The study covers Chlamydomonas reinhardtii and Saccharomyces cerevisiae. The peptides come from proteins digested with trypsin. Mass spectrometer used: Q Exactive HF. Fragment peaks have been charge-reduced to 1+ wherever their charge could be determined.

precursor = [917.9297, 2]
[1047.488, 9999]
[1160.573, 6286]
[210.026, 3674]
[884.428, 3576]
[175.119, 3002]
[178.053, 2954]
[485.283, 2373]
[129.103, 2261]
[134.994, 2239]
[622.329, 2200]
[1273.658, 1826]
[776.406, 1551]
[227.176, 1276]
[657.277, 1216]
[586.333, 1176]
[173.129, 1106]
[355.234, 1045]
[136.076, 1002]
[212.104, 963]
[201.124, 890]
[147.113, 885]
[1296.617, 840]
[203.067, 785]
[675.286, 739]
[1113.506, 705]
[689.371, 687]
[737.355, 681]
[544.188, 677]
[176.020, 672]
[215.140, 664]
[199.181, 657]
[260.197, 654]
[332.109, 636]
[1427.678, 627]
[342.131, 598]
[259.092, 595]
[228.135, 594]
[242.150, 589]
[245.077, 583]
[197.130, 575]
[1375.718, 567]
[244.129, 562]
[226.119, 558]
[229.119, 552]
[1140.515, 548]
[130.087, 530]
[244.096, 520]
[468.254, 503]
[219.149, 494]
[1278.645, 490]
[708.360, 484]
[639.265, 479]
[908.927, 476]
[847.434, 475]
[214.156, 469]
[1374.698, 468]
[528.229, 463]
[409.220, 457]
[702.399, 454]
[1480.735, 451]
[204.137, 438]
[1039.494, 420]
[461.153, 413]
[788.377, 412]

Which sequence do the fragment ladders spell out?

Precursor at m/z 917.9297 and 2+, hence neutral mass 1833.845 Da.

y series, reading in from the C-terminus, initial value water plus a proton (19.018):
y1 175.119: +156.101 = R
y3 409.220: +234.101 = perhaps A + Y, or F + S, or H + P (order unknown)
y5 622.329: +213.109 = perhaps G + R, or N + V (order unknown)
y6 737.355: +115.026 = D
y7 884.428: +147.073 = F
y8 1047.488: +163.060 = Y
y9 1160.573: +113.085 = L/I
y10 1273.658: +113.085 = L/I
y11 1374.698: +101.040 = T
Going from the last y ion to the whole peptide (MH+): 460.15 = an unresolved gap

b ions: N-terminus first, starting mass one proton (1.007):
b2 203.067: +202.060 = perhaps A + M, or C + V, or D + S (order unknown)
b3 332.109: +129.042 = E
b4 461.153: +129.044 = E
b6 675.286: +214.133 = perhaps L/I + T (order unknown)
b7 788.377: +113.091 = L/I

Together the steps give (202.060 Da)EETLLYFD(213.109 Da)(234.101 Da)R, with each open stretch written as its mass. L is written for L/I.

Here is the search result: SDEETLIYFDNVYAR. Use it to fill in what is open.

Gap 202.060 -> SD (202.059)
Gap 213.109 -> NV (213.111)
Gap 234.101 -> YA (234.100)
Total: 1833.842 Da calculated, 1833.845 Da from the precursor.

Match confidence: high, 99%
Assigned peaks:
mz,ion
136.076,immonium Y
175.119,y1
197.130,int TL-H2O
199.181,int LI-CO
203.067,b2
215.140,int TL
227.176,int LI
245.077,int DE
259.092,int EE
332.109,b3
409.220,y3
461.153,b4
544.188,b5-H2O
622.329,y5
657.277,b6-H2O
675.286,b6
737.355,y6
788.377,b7
884.428,y7
908.927,precursor-H2O^2
1047.488,y8
1160.573,y9
1273.658,y10
1374.698,y11